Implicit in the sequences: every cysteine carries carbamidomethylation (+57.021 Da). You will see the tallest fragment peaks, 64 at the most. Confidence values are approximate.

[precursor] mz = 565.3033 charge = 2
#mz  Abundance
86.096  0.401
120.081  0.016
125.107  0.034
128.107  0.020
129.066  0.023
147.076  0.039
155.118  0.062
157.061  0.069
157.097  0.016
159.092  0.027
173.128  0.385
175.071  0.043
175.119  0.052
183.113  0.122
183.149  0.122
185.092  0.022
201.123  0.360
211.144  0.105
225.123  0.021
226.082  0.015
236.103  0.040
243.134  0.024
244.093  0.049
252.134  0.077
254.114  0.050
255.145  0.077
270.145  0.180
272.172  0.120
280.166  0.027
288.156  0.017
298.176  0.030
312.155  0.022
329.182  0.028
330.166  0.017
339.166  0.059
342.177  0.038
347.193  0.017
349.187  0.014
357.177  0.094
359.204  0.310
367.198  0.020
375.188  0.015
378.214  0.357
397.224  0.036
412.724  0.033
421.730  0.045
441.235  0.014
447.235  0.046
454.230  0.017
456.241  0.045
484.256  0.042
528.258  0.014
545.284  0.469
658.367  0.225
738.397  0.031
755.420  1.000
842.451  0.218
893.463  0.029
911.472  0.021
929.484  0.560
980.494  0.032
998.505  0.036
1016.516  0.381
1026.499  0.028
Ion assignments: 175.119 is y(1) +R, 272.172 is y(2) +P, 359.204 is y(3) +S, 545.284 is y(4) +W, 658.367 is y(5) +L, 755.420 is y(6) +P, 378.214 is y(6)++, 842.451 is y(7) +S, 421.730 is y(7)++, 929.484 is y(8) +S, 1016.516 is y(9) +S, 201.123 is b(2) +LS, 288.156 is b(3) +S, 375.188 is b(4) +S, 255.145 is y(2)-NH3, 342.177 is y(3)-NH3, 528.258 is y(4)-NH3, 738.397 is y(6)-NH3, 412.724 is y(7)-H2O++, 911.472 is y(8)-H2O, 456.241 is y(8)-H2O++, 998.505 is y(9)-H2O, 183.113 is b(2)-H2O, 270.145 is b(3)-H2O, 357.177 is b(4)-H2O, 454.230 is b(5)-H2O, 173.128 is a(2), 347.193 is a(4), 147.076 is SS-CO internal, 157.061 is SS-H2O internal, 157.097 is SP-CO internal, 175.071 is SS internal, 183.149 is PL-CO internal, 185.092 is SP internal, 211.144 is PL internal, 280.166 is SPL-H2O internal, 298.176 is SPL internal, 397.224 is PLW internal, 484.256 is SPLW internal, 86.096 is L/I immonium, 159.092 is W immonium
Peptide: LSSSPLWSPR
Reliability: 99%
Not ruled out: none found
PTMs: none | Molecular formula: C51H80N14O15 | Monoisotopic mass: 1128.5928 Da | Intensity explained: 89% | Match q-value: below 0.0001 | Observed mass: 1128.592 Da | Order taken from the database: none

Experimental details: Species of origin: Prevotella intermedia ATCC 25611 = DSM 20706. Sample conditions: strain: ATCC 25611; medium: brain-heart infusion and tryptic soy broth with hemin, vitamin K and cysteine; time: 24 h growth. The protease here was trypsin. The instrument used was Orbitrap Fusion Lumos.